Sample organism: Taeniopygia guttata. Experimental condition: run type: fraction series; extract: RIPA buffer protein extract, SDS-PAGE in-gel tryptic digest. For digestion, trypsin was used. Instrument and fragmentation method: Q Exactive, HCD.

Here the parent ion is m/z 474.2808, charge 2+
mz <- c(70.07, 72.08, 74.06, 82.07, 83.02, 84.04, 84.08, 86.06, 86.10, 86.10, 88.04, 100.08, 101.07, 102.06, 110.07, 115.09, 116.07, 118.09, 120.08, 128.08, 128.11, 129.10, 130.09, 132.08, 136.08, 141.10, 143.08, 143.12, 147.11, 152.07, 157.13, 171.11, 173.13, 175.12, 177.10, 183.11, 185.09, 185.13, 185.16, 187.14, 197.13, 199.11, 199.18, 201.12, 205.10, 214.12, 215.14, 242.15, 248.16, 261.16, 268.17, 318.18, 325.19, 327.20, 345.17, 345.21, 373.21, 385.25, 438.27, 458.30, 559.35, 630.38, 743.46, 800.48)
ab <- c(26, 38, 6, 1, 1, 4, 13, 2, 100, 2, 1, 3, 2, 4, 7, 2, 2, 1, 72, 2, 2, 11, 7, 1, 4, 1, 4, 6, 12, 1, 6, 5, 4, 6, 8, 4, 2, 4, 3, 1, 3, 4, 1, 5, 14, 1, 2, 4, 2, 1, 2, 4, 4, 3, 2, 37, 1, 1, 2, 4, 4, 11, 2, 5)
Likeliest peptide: FGLATIPTK
Certainty: 0.99
Molecular formula: C45H74N10O12
Monoisotopic mass: 946.5488 Da
Precursor error: -1.8 ppm
Intensity explained: 74%
Bond coverage: 8 of 8
Observed mass: 946.547 Da
Interpreted peaks:
mz,ion
86.10,imm L/I
120.08,imm F
345.21,y3
70.07,imm P
205.10,b2
84.08,imm K-NH3
147.11,y1
630.38,y6
129.10,y1-H2O
177.10,a2
130.09,y1-NH3
74.06,imm T
143.12,internal-GL-CO
157.13,internal-LA-CO
171.11,internal-GL
800.48,y8
318.18,b3
242.15,internal-GLA
185.13,internal-LA
199.11,internal-PT
559.35,y5
458.30,y4
327.20,y3-H2O
197.13,internal-TI-H2O
215.14,internal-TI
248.16,y2
187.14,internal-TI-CO